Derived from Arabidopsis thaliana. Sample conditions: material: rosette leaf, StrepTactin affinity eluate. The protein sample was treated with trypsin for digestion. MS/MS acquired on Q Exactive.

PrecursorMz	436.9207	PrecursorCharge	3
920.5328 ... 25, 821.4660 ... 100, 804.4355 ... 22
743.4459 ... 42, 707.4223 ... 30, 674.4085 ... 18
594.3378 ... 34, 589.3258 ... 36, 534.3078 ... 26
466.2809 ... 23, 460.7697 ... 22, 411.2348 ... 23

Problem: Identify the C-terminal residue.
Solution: It is arginine (R).

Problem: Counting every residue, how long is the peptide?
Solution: Its length is 10 residues.

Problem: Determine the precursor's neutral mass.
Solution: The value is 1307.740 Da, the product of (m/z − 1.00728) and 3.

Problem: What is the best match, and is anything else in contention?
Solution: LQFVNLQYKR [0.99]

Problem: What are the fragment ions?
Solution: 411.2348 y6++, 460.7697 y7++, 466.2809 y3+, 534.3078 y8++, 594.3378 y4+, 707.4223 y5+, 804.4355 y6-NH3+, 821.4660 y6+, 920.5328 y7+

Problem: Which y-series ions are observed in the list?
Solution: y3, y4, y5, y6, y7 and y8.

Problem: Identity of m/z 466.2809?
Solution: m/z 466.2809 is y3+: the last 3 residues (YKR), charge 1+.

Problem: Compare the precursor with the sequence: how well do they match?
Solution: Compared with the calculated m/z (436.9189), the error amounts to +4.0 ppm.